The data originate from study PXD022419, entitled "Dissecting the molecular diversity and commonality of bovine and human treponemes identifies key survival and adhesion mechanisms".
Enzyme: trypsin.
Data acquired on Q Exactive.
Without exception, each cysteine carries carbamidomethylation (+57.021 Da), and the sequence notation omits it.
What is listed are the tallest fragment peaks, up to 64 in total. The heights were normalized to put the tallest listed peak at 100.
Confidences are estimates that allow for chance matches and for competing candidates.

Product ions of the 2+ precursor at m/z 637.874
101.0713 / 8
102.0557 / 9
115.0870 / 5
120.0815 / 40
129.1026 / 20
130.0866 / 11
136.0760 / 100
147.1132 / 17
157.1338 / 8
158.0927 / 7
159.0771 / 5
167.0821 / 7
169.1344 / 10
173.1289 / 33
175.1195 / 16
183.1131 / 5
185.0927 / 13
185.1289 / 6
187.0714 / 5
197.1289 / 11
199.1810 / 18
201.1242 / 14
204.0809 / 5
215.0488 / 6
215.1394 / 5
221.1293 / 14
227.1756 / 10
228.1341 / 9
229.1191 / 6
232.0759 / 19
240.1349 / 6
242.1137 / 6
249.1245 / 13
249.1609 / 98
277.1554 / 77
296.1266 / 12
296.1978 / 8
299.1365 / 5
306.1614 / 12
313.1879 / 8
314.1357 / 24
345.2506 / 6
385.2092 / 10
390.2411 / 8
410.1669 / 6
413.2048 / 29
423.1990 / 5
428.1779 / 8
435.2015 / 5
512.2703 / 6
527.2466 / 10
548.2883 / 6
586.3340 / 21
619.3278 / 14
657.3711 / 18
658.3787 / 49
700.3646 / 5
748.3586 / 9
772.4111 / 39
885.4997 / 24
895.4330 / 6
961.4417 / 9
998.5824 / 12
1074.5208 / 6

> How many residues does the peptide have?
Length: 11 residues.

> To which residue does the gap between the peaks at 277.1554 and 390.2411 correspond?
They sit 113.0857 apart, and that matches leucine or isoleucine (L/I) (residue mass 113.0841).

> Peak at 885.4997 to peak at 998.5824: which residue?
The difference is 113.0827, which corresponds to leucine or isoleucine (L/I), residue mass 113.0841.

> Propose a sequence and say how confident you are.
IYILNPSEVVK
Posterior probability: 99%
Runners-up: none

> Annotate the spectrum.
y1 = 147.1132, y3 = 345.2506, y6 = 658.3787, y8 = 885.4997, y9 = 998.5824, b2 = 277.1554, b3 = 390.2411, y1-H2O = 129.1026, y1-NH3 = 130.0866, a2 = 249.1609, int PS-H2O = 167.0821, int PS = 185.0927, int IL-CO = 199.1810, int EV-CO = 201.1242, int IL = 227.1756, int LN = 228.1341, int EV = 229.1191, int PSE-H2O = 296.1266, int NPS = 299.1365, int PSE = 314.1357, int PSEV = 413.2048, int NPSE = 428.1779, int PSEVV = 512.2703, imm(E) = 102.0557, imm(Y) = 136.0760

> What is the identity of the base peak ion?
The signal at m/z 136.0760 is annotated imm(Y): the immonium ion of tyrosine.